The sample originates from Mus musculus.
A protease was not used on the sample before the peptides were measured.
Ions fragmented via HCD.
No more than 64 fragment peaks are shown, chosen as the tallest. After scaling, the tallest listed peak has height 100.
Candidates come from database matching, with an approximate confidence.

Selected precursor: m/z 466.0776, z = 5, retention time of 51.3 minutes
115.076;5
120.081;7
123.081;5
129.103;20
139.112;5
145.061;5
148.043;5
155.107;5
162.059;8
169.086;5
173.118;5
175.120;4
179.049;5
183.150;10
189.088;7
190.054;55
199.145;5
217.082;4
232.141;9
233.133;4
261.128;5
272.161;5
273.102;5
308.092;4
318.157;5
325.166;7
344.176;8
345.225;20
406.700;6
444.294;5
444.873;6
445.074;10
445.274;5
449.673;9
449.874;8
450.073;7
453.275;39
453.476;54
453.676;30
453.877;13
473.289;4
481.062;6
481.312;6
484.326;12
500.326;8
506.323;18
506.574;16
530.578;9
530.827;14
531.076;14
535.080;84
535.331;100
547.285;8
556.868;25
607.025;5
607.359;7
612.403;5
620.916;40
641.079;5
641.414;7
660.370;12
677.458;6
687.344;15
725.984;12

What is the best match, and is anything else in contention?
(+42.01)-M(+15.99)DTSRVQPIKLARVTKVLGR
Chance of being right: 99%

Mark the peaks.
175.120 is y1 | 232.141 is y2 | 345.225 is y3 | 173.118 is y3++ | 444.294 is y4 | 500.326 is y9++ | 556.868 is y10++ | 620.916 is y11++ | 677.458 is y12++ | 725.984 is y13++ | 484.326 is y13+++ | 641.079 is y17+++ | 190.054 is b1 | 612.403 is y11-NH3++ | 162.059 is a1 | 453.275 is precursor-CH4SO^5 | 453.476 is precursor-CH4SO^5 M+1 | 453.676 is precursor-CH4SO^5 M+2 | 453.877 is precursor-CH4SO^5 M+3 | 641.414 is y17+++ M+1

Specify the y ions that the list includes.
y1, y2, y3, y4, y9, y10, y11, y12, y13 and y17.